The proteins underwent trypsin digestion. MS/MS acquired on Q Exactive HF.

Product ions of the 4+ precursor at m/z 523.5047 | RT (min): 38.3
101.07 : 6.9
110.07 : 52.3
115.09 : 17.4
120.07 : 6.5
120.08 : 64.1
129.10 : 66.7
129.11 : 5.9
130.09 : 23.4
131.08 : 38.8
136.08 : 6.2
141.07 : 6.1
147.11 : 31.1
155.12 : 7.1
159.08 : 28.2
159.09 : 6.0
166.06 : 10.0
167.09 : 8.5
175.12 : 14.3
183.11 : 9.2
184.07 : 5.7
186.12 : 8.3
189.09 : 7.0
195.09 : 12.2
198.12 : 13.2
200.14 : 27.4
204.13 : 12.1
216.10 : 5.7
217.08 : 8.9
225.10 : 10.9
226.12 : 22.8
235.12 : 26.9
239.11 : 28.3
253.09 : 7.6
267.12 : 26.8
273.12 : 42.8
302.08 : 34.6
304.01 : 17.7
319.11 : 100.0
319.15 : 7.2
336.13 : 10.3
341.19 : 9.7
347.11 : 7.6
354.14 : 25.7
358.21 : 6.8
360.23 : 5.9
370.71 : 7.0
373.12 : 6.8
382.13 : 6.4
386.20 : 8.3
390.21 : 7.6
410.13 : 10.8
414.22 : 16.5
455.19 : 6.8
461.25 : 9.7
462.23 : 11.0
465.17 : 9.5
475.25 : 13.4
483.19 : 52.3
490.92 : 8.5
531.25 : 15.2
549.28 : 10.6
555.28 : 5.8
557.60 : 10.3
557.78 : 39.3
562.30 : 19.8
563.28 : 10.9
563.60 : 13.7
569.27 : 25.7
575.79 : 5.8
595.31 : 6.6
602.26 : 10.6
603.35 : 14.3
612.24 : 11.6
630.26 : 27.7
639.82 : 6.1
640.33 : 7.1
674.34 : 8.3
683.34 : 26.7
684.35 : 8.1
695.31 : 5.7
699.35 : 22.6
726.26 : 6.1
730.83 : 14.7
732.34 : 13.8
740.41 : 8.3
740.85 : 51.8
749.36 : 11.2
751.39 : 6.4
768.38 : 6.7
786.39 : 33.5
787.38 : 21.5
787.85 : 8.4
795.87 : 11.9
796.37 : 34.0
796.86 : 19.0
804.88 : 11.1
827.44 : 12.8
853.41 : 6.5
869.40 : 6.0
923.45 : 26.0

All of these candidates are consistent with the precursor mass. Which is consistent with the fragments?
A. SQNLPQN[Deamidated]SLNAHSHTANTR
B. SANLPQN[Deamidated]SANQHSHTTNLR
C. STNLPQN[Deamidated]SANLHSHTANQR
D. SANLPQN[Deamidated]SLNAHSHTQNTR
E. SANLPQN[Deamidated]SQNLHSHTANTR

E, namely SANLPQN[Deamidated]SQNLHSHTANTR. Matched b and y ions per candidate: 9 for A, 10 for B, 2 for C, 12 for D and 18 for E.

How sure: 0.98
Annotated peaks:
- 101.07: Imm-Q
- 110.07: Imm-H
- 129.11: Imm-R
- 131.08: a2
- 141.07: b2-18
- 159.08: b2
- 175.12: y1
- 273.12: b3
- 358.21: a4
- 386.20: b4
- 390.21: y3
- 461.25: y4
- 462.23: y8^2
- 562.30: y5
- 569.27: y15^3
- 575.79: y10^2
- 639.82: y11^2
- 674.34: y12-18^2
- 683.34: y12^2
- 699.35: y6
- 732.34: y13-17^2
- 740.85: y13^2
- 768.38: y7-18
- 786.39: y7
- 795.87: y14-18^2
- 796.37: y14-17^2
- 804.88: y14^2
- 853.41: y15^2
- 923.45: y8